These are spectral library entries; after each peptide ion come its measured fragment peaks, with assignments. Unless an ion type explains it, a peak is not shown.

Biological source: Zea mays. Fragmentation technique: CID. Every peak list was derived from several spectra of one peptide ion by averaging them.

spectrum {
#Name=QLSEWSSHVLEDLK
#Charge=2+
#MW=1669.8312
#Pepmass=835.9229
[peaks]
[260.190,46] = y2
[312.149,18] = b3-NH3
[375.215,49] = y3
[441.191,60] = b4-NH3
[486.248,11] = y4-H2O
[504.258,64] = y4
[607.299,64] = y10^2
[617.341,107] = y5
[627.267,58] = b5-NH3
[671.828,21] = y11^2
[697.319,27] = b12-H2O^2
[714.289,25] = b6-NH3
[715.342,51] = y12^2
[715.840,55] = y12^2 13C
[716.410,71] = y6
[771.874,23] = y13^2
[772.386,27] = y13^2 13C
[826.902,129] = precursor-H2O^2
[827.399,999] = precursor-NH3^2
[853.467,57] = y7
[938.388,61] = b8-NH3
[940.495,64] = y8
[955.424,19] = b8
[1027.528,145] = y9
[1037.451,62] = b9-NH3
[1213.604,45] = y10
[1279.583,20] = b11-NH3
}
Certainty: 0.99

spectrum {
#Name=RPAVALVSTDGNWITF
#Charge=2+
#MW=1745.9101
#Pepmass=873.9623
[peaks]
[267.128,171] = y2
[380.211,92] = y3
[424.261,81] = b4
[495.296,92] = b5
[566.287,68] = y4
[591.307,316] = b12^2
[608.377,184] = b6
[675.835,160] = b13-NH3^2
[679.450,61] = a7
[684.346,999] = b13^2
[707.446,540] = b7
[732.377,94] = b14-NH3^2
[740.887,278] = b14^2
[782.405,87] = b15-H2O^2
[782.903,180] = b15-NH3^2
[791.411,347] = b15^2
[794.476,160] = b8
[864.945,108] = precursor-H2O^2
[865.443,196] = precursor-NH3^2
[895.524,93] = b9
[1010.550,111] = b10
[1040.453,67] = y9
[1067.573,75] = b11
[1181.609,401] = b12
[1367.690,150] = b13
[1480.768,93] = b14
}
Certainty: 0.99

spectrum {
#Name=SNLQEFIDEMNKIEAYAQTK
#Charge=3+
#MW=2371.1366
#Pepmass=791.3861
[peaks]
[202.080,999] = b2
[242.147,214] = int. LQ
[245.072,173] = int. DE
[248.157,226] = y2
[258.105,166] = int. QE
[315.164,623] = b3
[316.163,162] = b3 13C
[356.188,645] = int. NLQ
[359.190,163] = y3-NH3
[371.186,189] = int. LQE
[426.194,257] = b4-NH3
[443.223,177] = b4
[447.252,261] = y4
[555.234,143] = b5-NH3
[572.265,159] = b5
[583.310,189] = y10^2
[610.313,188] = y5
[681.356,155] = y6
[770.865,212] = y13^2
[810.387,267] = y7
[827.406,270] = y14^2
[900.941,280] = y15^2
[923.476,164] = y8
[965.462,456] = y16^2
[1029.487,279] = y17^2
[1086.027,146] = y18^2
}
Certainty: 0.99

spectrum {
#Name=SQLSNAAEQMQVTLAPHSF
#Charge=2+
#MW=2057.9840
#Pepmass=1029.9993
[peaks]
[416.208,98] = b4
[487.222,675] = y4
[558.260,999] = y5
[584.259,201] = b6-NH3
[601.285,376] = b6
[655.294,129] = b7-NH3
[671.340,226] = y6
[672.322,215] = b7
[772.388,630] = y7
[801.362,186] = b8
[871.462,269] = y8
[872.453,188] = y8 13C
[922.445,139] = y17^2
[929.419,236] = b9
[999.516,145] = y9
[1000.506,99] = y9 13C
[1021.475,240] = precursor-NH3^2
[1043.430,60] = b10-NH3
[1060.457,135] = b10
[1130.552,172] = y10
[1258.608,135] = y11
[1287.587,224] = b12
[1387.653,140] = y12
[1458.691,97] = y13
}
Certainty: 0.99